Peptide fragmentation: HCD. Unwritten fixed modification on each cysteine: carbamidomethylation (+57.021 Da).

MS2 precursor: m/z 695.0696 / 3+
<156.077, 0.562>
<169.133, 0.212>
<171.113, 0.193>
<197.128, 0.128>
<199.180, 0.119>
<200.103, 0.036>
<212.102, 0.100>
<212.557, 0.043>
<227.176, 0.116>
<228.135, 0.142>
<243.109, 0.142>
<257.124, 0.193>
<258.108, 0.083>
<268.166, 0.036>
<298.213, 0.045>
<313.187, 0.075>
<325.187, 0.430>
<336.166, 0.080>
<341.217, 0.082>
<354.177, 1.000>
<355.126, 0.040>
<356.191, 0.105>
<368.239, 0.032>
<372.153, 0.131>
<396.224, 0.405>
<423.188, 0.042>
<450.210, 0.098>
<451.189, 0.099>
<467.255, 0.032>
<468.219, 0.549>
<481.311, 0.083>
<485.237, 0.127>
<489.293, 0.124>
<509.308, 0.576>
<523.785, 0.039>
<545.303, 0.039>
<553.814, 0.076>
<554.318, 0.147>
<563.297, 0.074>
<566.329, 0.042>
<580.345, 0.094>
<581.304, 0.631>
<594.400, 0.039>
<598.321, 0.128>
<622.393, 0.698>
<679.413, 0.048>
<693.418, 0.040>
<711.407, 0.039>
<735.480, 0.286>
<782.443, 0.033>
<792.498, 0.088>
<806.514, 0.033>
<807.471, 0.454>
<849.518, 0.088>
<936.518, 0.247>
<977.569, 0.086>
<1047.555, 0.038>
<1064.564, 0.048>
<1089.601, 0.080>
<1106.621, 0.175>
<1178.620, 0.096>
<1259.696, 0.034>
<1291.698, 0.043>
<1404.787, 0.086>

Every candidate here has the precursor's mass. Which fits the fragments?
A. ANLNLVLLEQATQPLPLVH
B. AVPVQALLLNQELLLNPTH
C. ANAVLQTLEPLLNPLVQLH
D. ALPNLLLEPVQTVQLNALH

AVPVQALLLNQELLLNPTH, choice B. Looking at matched b and y ions, we get 1 for A, 16 for B, 4 for C and 5 for D.

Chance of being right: 98%
Fragment ions:
  156.077 y1
  169.133 internal-VP-CO
  171.113 b2
  197.128 internal-VP
  199.180 internal-LL-CO
  200.103 internal-QA
  212.102 internal-NP
  227.176 internal-LL
  228.135 internal-VQ
  243.109 internal-NQ
  257.124 y2
  258.108 internal-QE
  268.166 b3
  298.213 internal-ALL
  313.187 internal-QAL
  325.187 internal-PVQ
  336.166 y3-H2O
  341.217 internal-LLN
  354.177 y3
  356.191 internal-LNQ
  372.153 internal-NQE
  396.224 internal-PVQA
  450.210 y4-H2O
  451.189 y4-NH3
  468.219 y4
  485.237 internal-LNQE
  509.308 internal-PVQAL
  523.785 y9-H2O^2
  563.297 y5-H2O
  566.329 b6
  581.304 y5
  622.393 internal-PVQALL
  679.413 b7
  792.498 b8
  807.471 y7
  936.518 y8
  1047.555 y9-NH3
  1064.564 y9
  1178.620 y10
  1259.696 b12-NH3
  1291.698 y11
  1404.787 y12